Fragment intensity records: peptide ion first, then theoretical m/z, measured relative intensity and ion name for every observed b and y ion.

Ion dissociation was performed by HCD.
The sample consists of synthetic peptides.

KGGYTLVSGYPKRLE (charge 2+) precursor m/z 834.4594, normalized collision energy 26
243.145;0.02 (b3)|406.208;0.11 (b4)|417.246;0.08 (y3)|507.256;0.10 (b5)
545.341;0.02 (y4)|620.340;0.24 (b6)|642.393;0.53 (y5)|704.391;0.28 (b13 2+)
713.390;0.02 (y12 2+)|719.409;0.42 (b7)|741.901;0.23 (y13 2+)|760.933;0.31 (b14 2+)
770.412;0.71 (y14 2+)|805.457;0.12 (y6)|806.441;0.18 (b8)|862.478;0.39 (y7)
863.462;0.15 (b9)|949.510;1.00 (y8)|1026.526;0.25 (b10)|1048.579;0.50 (y9)
1161.663;0.22 (y10)|1251.673;0.04 (b12)|1262.710;0.20 (y11)|1425.774;0.02 (y12)
1539.817;0.09 (y14)

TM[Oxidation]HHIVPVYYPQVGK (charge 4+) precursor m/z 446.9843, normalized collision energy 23
147.113;0.03 (y1)|204.134;0.04 (y2)|264.661;0.45 (y5 2+)|303.203;0.14 (y3)
318.650;0.01 (b5 2+)|346.192;0.05 (y6 2+)|368.184;0.08 (b6 2+)|416.710;0.22 (b7 2+)
431.261;0.08 (y4)|466.245;0.56 (b8 2+)|523.208;0.01 (b4)|528.314;1.00 (y5)
547.776;0.68 (b9 2+)|629.308;0.07 (b10 2+)|636.292;0.03 (b5)|691.377;0.07 (y6)
735.361;0.21 (b6)|854.441;0.02 (y7)|931.482;0.27 (b8)|1094.545;0.06 (b9)

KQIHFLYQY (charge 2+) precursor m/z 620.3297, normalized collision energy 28
182.081;0.29 (y1)|257.161;0.04 (b2)|310.140;0.35 (y2)|327.690;0.14 (b5 2+)
370.245;0.29 (b3)|384.232;0.31 (b6 2+)|465.763;0.54 (b7 2+)|473.203;0.14 (y3)
507.304;0.42 (b4)|529.793;1.00 (b8 2+)|586.287;0.03 (y4)|654.372;0.39 (b5)
733.356;0.04 (y5)|767.456;0.80 (b6)|870.414;0.15 (y6)|930.520;0.93 (b7)
983.499;0.05 (y7)|1058.578;0.25 (b8)|1111.557;0.04 (y8)

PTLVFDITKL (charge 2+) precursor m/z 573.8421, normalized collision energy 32
199.108;0.99 (b2)|260.197;0.66 (y2)|295.181;0.12 (y5 2+)|312.192;0.75 (b3)
361.245;0.45 (y3)|411.260;0.39 (b4)|474.329;0.22 (y4)|589.356;0.33 (y5)
673.356;0.50 (b6)|736.424;0.70 (y6)|835.492;0.80 (y7)|948.576;0.96 (y8)
1049.624;1.00 (y9)

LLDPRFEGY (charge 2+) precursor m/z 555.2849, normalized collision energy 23
182.081;0.09 (y1)|227.175;0.48 (b2)|239.103;0.09 (y2)|342.202;0.30 (b3)
384.687;0.03 (y6 2+)|436.237;0.02 (b7 2+)|442.201;0.05 (y7 2+)|464.748;0.02 (b8 2+)
498.743;0.04 (y8 2+)|671.315;0.01 (y5)|742.425;0.02 (b6)|768.367;1.00 (y6)
871.467;0.08 (b7)|883.394;0.97 (y7)|928.489;0.08 (b8)|996.479;0.13 (y8)

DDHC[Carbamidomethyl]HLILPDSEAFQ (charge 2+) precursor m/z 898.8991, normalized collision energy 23
147.076;0.43 (y1)|294.145;0.38 (y2)|365.182;0.06 (y3)|581.257;0.04 (y5)
652.290;0.05 (b11 2+)|665.210;0.05 (b5)|716.812;0.30 (b12 2+)|752.330;1.00 (b13 2+)
778.294;0.16 (b6)|783.872;0.08 (y13 2+)|793.336;0.81 (y7)|825.865;0.53 (b14 2+)
891.378;0.58 (b7)|906.420;0.32 (y8)|1004.462;0.91 (b8)|1216.542;0.06 (b10)
1503.653;0.07 (b13)

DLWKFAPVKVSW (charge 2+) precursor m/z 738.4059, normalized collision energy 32
205.097;0.63 (y1)|229.118;0.32 (b2)|292.129;1.00 (y2)|391.198;0.08 (y3)
415.198;0.41 (b3)|429.729;0.07 (b7 2+)|519.293;0.40 (y4)|531.311;0.31 (y9 2+)
592.845;0.45 (b10 2+)|636.361;0.31 (b11 2+)|690.361;0.44 (b5)|715.414;0.80 (y6)
761.398;0.89 (b6)|786.451;0.45 (y7)|933.519;0.45 (y8)|957.519;0.60 (b8)
1061.614;0.34 (y9)|1085.614;0.17 (b9)|1184.683;0.15 (b10)|1247.693;0.07 (y10)

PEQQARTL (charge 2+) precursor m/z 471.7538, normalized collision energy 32
132.102;0.07 (y1)|227.103;0.43 (b2)|233.150;0.05 (y2)|355.161;0.10 (b3)
355.683;0.07 (b6 2+)|389.251;0.07 (y3)|406.206;0.04 (b7 2+)|460.288;0.22 (y4)
588.346;0.39 (y5)|716.405;1.00 (y6)|845.448;0.97 (y7)

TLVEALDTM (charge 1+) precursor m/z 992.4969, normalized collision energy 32
150.058;0.07 (y1)|215.139;1.00 (b2)|251.106;0.17 (y2)|314.207;0.52 (b3)
443.250;0.49 (b4)|514.287;0.62 (b5)|627.371;0.11 (b6)|742.398;0.07 (b7)

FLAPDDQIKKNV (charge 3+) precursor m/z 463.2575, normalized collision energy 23
232.129;0.01 (y2)|261.160;0.19 (b2)|332.197;0.04 (b3)|360.224;0.01 (y3)
422.748;0.02 (y7 2+)|480.261;0.02 (y8 2+)|488.319;0.01 (y4)|514.774;0.04 (b9 2+)
528.788;0.45 (y9 2+)|564.306;1.00 (y10 2+)|620.848;0.12 (y11 2+)

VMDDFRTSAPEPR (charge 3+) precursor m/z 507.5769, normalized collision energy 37
175.119;0.13 (y1)|231.116;0.04 (b2)|249.637;0.02 (y4 2+)|272.172;1.00 (y2)
457.246;0.02 (y8 2+)|498.267;0.11 (y4)|530.780;0.60 (y9 2+)|569.304;0.03 (y5)
588.294;0.16 (y10 2+)|645.807;0.30 (y11 2+)|656.336;0.07 (y6)|711.328;0.35 (y12 2+)
757.384;0.12 (y7)